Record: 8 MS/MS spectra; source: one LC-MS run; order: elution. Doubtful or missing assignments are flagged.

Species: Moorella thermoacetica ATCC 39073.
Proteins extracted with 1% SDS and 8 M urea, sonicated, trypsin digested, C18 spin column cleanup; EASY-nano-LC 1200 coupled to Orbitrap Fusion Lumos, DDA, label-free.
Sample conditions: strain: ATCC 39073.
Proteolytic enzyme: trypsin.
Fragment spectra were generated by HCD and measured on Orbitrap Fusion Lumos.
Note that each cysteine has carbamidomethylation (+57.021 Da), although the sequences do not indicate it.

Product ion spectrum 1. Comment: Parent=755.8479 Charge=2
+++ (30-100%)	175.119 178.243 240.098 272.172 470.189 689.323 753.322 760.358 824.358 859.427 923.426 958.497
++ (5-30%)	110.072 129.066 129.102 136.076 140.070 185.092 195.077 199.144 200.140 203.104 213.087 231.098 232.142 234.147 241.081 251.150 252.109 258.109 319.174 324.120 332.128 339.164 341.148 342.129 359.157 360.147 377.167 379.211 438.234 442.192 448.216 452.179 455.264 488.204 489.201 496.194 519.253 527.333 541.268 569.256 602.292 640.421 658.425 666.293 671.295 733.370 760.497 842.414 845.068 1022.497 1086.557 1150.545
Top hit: ETEQVVASM[Oxidation]AEGSR picked at isotope +1
Chance of being right: 0.99
Not ruled out: none close
Bonds covered: 11 of 13
Assignments: 175.119 [y1], 203.104 [a2], 213.087 [b2-H2O], 231.098 [b2], 240.098 [internal-AEG-H2O], 258.109 [internal-AEG], 319.174 [y3], 341.148 [internal-TEQ-H2O], 342.129 [b3-H2O], 359.157 [internal-TEQ], 377.167 [y7^2], 448.216 [y4], 470.189 [b4-H2O], 488.204 [b4], 519.253 [y5], 569.256 [b5-H2O], 602.292 [y6-CH4SO], 666.293 [y6], 689.323 [y7-CH4SO], 753.322 [y7], 760.358 [y8-CH4SO], 824.358 [y8], 859.427 [y9-CH4SO], 923.426 [y9], 958.497 [y10-CH4SO], 1022.497 [y10], 1086.557 [y11-CH4SO], 1150.545 [y11]

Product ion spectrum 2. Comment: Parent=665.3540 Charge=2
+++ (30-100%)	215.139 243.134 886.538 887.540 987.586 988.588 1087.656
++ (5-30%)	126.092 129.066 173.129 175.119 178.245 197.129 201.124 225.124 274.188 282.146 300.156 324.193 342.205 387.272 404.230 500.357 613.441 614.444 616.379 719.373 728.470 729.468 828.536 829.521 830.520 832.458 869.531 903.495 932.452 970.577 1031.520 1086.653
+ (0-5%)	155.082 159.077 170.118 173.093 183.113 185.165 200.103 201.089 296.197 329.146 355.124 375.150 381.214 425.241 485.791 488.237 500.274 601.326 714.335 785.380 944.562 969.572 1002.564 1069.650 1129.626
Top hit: EAGN[Deamidated]EVISIIGAR
Chance of being right: 0.35
Not ruled out: none close
Assignments: 173.093 [a2], 175.119 [y1], 201.089 [b2], 355.124 [b4-H2O], 616.379 [y6], 714.335 [b7], 729.468 [y7], 828.536 [y8], 1129.626 [y11]

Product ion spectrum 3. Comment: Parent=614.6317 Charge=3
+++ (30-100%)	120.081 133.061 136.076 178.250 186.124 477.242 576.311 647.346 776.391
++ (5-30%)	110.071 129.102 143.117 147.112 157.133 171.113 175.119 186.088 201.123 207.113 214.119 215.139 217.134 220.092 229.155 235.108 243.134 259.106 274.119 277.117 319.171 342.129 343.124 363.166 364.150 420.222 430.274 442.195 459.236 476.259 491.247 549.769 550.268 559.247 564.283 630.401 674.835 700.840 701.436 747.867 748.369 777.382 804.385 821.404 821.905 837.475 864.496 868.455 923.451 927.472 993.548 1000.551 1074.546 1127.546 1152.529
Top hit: NVGSFAIDNFEAVGTSGR picked at isotope +1
Chance of being right: 0.98
Not ruled out: none close
Bonds covered: 11 of 17
Assignments: 120.081 [imm(F)], 143.117 [internal-AV-CO], 171.113 [internal-AV], 175.119 [y1], 186.124 [a2], 207.113 [internal-SF-CO], 214.119 [b2], 235.108 [internal-SF], 259.106 [internal-FE-H2O], 277.117 [internal-FE], 319.171 [y3], 363.166 [internal-GSFA], 420.222 [y4], 459.236 [y5-H2O], 477.242 [y5], 559.247 [b6-NH3], 576.311 [y6], 647.346 [y7], 776.391 [y8], 804.385 [b8], 923.451 [y9], 1152.529 [y11]

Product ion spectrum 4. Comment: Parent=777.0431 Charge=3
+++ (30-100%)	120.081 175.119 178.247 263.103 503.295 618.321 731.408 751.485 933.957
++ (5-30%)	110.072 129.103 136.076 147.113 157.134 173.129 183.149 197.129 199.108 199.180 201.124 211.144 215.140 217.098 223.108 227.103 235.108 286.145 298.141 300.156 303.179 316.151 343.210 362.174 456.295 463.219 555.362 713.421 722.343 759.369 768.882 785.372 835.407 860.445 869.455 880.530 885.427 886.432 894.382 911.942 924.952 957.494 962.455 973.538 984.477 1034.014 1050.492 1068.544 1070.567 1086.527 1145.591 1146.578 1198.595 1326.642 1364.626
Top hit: FDVTPTVTVSDGDLEIDTVQR plus a sodium ion in place of a proton (+21.982 Da), site not determined
Chance of being right: 0.90
Not ruled out: none close
Assignments: 120.081 [imm(F)], 173.129 [internal-VT-CO], 175.119 [y1], 199.108 [internal-TP], 201.124 [internal-VT], 235.108 [a2], 263.103 [b2], 298.141 [internal-DVT-H2O], 300.156 [internal-TPT], 303.179 [y2], 316.151 [internal-DVT], 362.174 [b3], 463.219 [b4], 503.295 [y4], 618.321 [y5], 731.408 [y6], 785.372 [y14^2], 860.445 [y7], 885.427 [y16^2], 924.952 [y17-H2O^2], 933.957 [y17^2], 973.538 [y8], 984.477 [y18^2], 1034.014 [y19^2], 1070.567 [y9-H2O], 1145.591 [y10]

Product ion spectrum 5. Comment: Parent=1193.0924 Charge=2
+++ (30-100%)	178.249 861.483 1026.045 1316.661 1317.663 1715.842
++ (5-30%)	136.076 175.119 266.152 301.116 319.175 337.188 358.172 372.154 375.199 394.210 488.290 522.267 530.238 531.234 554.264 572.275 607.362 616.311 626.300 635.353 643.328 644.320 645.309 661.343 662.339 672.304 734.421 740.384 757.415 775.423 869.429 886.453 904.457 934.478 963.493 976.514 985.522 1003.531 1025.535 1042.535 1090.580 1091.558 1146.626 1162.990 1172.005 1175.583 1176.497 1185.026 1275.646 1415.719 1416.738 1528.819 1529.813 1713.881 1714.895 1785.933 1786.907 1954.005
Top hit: NGYPPAAGQ[Deamidated]LVPEGVSWQASVTR
Chance of being right: 0.55
Not ruled out: N[Deamidated]GYPPAAGQLVPEGVSWQASVTR, probability 0.25
Positional isomers that this scan does not fully resolve.
Assignments (top candidate): 136.076 [imm(Y)], 175.119 [y1], 266.152 [internal-PPA], 337.188 [internal-PPAA], 394.210 [internal-PPAAG], 934.478 [y8], 1026.045 [y20^2], 1090.580 [y10], 1316.661 [y12], 1317.663 [y12 isotope], 1415.719 [y13], 1528.819 [y14], 1529.813 [y14 isotope], 1714.895 [y16], 1785.933 [y17], 1954.005 [y19]

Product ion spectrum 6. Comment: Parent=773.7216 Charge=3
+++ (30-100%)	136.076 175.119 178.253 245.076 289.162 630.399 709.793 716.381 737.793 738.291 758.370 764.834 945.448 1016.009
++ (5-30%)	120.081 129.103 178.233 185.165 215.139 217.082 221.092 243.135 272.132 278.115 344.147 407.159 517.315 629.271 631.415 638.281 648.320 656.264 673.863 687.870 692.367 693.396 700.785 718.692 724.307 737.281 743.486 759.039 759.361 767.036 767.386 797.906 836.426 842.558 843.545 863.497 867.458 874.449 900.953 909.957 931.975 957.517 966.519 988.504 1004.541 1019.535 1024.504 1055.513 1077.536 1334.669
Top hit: unknown

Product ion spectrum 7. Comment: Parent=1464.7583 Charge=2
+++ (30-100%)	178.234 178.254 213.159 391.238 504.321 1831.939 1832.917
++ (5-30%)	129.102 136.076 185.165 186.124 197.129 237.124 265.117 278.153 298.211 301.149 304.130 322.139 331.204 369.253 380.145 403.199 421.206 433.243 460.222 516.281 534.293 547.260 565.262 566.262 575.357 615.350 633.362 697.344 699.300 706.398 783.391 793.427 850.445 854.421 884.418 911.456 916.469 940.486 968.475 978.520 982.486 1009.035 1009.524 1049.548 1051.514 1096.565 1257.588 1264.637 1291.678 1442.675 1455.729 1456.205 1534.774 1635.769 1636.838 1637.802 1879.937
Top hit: IVVGYTYDGKPVTAGDLEAQGSMALLMK picked at isotope +1
Chance of being right: 0.99
Not ruled out: none close
Bonds covered: 17 of 27
Assignments: 129.102 [y1-H2O], 136.076 [imm(Y)], 185.165 [a2], 186.124 [internal-GK], 197.129 [internal-PV], 213.159 [b2], 237.124 [internal-YT-CO], 265.117 [internal-YT], 278.153 [y2], 298.211 [internal-ALL], 301.149 [internal-DGK], 304.130 [internal-GYT-H2O], 322.139 [internal-GYT], 369.253 [b4], 380.145 [internal-TYD], 391.238 [y3], 403.199 [internal-SMAL], 421.206 [internal-VGYT], 504.321 [y4], 575.357 [y5], 615.350 [b6-H2O], 633.362 [b6], 706.398 [y6], 793.427 [y7], 850.445 [y8], 911.456 [b8], 916.469 [y18^2], 968.475 [b9], 978.520 [y9], 1009.035 [y20^2], 1049.548 [y10], 1096.565 [b10], 1291.678 [y12], 1455.729 [parent-NH3^2], 1534.774 [y15], 1636.838 [b16], 1831.939 [y18]

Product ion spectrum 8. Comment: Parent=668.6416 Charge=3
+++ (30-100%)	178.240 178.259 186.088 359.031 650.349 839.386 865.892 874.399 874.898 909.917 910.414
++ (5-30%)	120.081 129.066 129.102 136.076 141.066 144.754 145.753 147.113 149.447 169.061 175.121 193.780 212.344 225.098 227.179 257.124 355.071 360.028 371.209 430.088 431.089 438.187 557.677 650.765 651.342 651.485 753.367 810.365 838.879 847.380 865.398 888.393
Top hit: GQAAGDLMITESAAEVFQK, carrying a calcium ion in place of two protons (+37.947 Da) at an undetermined site
Chance of being right: 0.40
Not ruled out: none close
Assignments: 120.081 [imm(F)], 129.102 [y1-H2O], 147.113 [y1], 169.061 [b2-NH3], 186.088 [b2], 257.124 [b3], 650.349 [y5], 810.365 [y14^2], 838.879 [y15^2], 839.386 [y15^2 isotope], 865.398 [y16-H2O^2], 865.892 [y16-NH3^2], 874.399 [y16^2], 874.898 [y16^2 isotope], 909.917 [y17^2], 910.414 [y17^2 isotope]